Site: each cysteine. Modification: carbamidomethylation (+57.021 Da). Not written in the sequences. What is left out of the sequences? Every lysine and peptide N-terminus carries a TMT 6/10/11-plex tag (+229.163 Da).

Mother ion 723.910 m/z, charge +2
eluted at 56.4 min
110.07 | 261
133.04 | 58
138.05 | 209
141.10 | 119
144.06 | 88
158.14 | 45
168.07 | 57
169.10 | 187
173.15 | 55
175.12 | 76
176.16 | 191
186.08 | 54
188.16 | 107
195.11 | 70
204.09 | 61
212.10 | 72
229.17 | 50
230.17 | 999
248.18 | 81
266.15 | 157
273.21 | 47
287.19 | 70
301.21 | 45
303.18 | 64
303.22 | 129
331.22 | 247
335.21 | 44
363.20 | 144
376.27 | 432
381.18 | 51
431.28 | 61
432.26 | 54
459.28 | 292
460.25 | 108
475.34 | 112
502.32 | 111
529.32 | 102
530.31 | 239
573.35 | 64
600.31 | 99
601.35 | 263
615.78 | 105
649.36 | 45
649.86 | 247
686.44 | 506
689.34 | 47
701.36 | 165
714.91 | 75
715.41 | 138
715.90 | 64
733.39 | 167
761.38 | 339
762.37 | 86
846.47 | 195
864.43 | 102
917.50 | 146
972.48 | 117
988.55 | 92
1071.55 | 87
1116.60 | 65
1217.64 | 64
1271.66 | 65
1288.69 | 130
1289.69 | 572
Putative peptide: TQAACPNVK, very high
Mods: only the fixed ones
Formula: C56[13C]8H109N15[15N]2O18S
Monoisotopic mass: 1445.8066 Da
Share of listed intensity explained: 51%
Cleavages seen: 7 of 8
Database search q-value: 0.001
Neutral mass: 1445.805 Da
Ions assigned:
110.07 | 261 n/a
133.04 | 58 imm(C(cam))
138.05 | 209 n/a
141.10 | 119 n/a
144.06 | 88 n/a
158.14 | 45 n/a
168.07 | 57 n/a
169.10 | 187 n/a
173.15 | 55 n/a
175.12 | 76 n/a
176.16 | 191 n/a
186.08 | 54 n/a
188.16 | 107 n/a
195.11 | 70 n/a
204.09 | 61 n/a
212.10 | 72 n/a
229.17 | 50 n/a
230.17 | 999 cleaved tag
248.18 | 81 n/a
266.15 | 157 n/a
273.21 | 47 n/a
287.19 | 70 n/a
301.21 | 45 n/a
303.18 | 64 n/a
303.22 | 129 a1+
331.22 | 247 b1+
335.21 | 44 y4-NH3++
363.20 | 144 n/a
376.27 | 432 y1+
381.18 | 51 n/a
431.28 | 61 a2+
432.26 | 54 n/a
459.28 | 292 b2+
460.25 | 108 n/a
475.34 | 112 y2+
502.32 | 111 a3+
529.32 | 102 n/a
530.31 | 239 b3+
573.35 | 64 a4+
600.31 | 99 n/a
601.35 | 263 b4+
615.78 | 105 n/a
649.36 | 45 n/a
649.86 | 247 n/a
686.44 | 506 y4+
689.34 | 47 n/a
701.36 | 165 n/a
714.91 | 75 n/a
715.41 | 138 n/a
715.90 | 64 n/a
733.39 | 167 a5+
761.38 | 339 b5+
762.37 | 86 n/a
846.47 | 195 y5+
864.43 | 102 n/a
917.50 | 146 y6+
972.48 | 117 b7+
988.55 | 92 y7+
1071.55 | 87 b8+
1116.60 | 65 y8+
1217.64 | 64 n/a
1271.66 | 65 n/a
1288.69 | 130 n/a
1289.69 | 572 n/a

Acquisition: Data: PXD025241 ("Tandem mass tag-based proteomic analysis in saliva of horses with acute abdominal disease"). Sample source (organism): Equus caballus. Digested with trypsin. Tandem mass spectra were obtained on Q Exactive Plus.